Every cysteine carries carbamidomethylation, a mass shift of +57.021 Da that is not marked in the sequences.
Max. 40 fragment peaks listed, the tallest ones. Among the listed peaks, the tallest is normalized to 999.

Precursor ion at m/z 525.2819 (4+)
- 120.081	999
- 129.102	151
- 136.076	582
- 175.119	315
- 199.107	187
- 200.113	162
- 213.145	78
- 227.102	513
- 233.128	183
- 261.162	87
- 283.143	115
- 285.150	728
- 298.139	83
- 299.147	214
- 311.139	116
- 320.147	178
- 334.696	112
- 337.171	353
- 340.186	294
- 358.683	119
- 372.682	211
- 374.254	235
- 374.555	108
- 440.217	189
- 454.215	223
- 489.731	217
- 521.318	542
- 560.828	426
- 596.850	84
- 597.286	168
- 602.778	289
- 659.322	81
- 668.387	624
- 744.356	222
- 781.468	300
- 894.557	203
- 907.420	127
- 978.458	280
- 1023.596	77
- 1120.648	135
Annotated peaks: F immonium (120.08); Y immonium (136.08); y1 (175.12); int. PE-28 (199.11); b1 (200.11); int. PE (227.10); y4^2 (261.16); int. YF-28 (283.14); int. APE (298.14); b4^2 (299.15); int. YF (311.14); b2-17 (320.15); y5^2 (334.70); b2 (337.17); int. PEL (340.19); b5^2 (372.68); y3 (374.25); b6^2 (454.22); b7^2 (489.73); y4 (521.32); y9^2 (560.83); b4 (597.29); b9^2 (602.78); b10^2 (659.32); y5 (668.39); b5 (744.36); y6 (781.47); y7 (894.56); b6 (907.42); b7 (978.46); y8 (1023.60); y9 (1120.65)
Suggested sequence: (carb)-RHPYFYAPELLFFAKR (99%)
Modifications: carbamylation on the N-terminus | Mass error: +1.7 ppm | Explained intensity: 84% | Bonds covered: 13 of 15 | Order not fixed by the main ion series: P3-Y4, A14-K15

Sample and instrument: The analysed material came from Homo sapiens. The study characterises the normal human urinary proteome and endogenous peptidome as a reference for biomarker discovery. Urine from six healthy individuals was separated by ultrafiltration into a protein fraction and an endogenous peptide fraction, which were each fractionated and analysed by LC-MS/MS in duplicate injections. Recorded for this sample: material: urine; clinical group: healthy; extract: protein fraction (ultrafiltration retentate, digested); fraction: fraction 7-9; method: LC-MS/MS, Q Exactive. Fragmentation method: HCD.